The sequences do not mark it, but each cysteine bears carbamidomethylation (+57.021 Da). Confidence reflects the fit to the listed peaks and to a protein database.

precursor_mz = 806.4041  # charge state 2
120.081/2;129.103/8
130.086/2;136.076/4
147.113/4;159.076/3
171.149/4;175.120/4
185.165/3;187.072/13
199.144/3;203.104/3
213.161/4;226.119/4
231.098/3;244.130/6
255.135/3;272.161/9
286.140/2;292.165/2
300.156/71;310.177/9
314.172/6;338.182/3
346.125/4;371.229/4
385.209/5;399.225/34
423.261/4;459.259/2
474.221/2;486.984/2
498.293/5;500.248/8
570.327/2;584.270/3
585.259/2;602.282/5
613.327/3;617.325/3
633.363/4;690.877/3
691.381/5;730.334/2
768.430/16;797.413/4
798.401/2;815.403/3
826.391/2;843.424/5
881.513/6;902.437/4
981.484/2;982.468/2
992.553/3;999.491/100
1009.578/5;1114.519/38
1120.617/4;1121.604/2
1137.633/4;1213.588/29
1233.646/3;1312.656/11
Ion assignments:
136.076  immonium Y
159.076  a2
171.149  internal-VV-CO
175.120  y1
185.165  internal-IV-CO
187.072  b2
199.144  internal-VV
213.161  internal-IV
272.161  a3
300.156  b3
314.172  internal-VVD
338.182  y2
371.229  a4
399.225  b4
498.293  b5
500.248  y8(2+)
797.413  b8
815.403  y6
902.437  y7
981.484  y8-H2O
982.468  y8-NH3
999.491  y8
1114.519  y9
1213.588  y10
1312.656  y11
Leading candidate: DAIVVDPSSNLYYR [secure]
Molecular formula: C72H110N18O24
Mass error: -0.2 ppm
Share of listed intensity explained: 71%
Backbone bonds with an ion: 9 of 13
Source protein: Cyclic nucleotide-gated channel alpha-3 (CNGA3, Q16281)
Precursor neutral mass: 1610.794 Da
Order not fixed by the main ion series: D1-A2, S9-Y12

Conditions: Sample: Homo sapiens. Proteolysis was carried out with trypsin. Precursor fragmentation: HCD.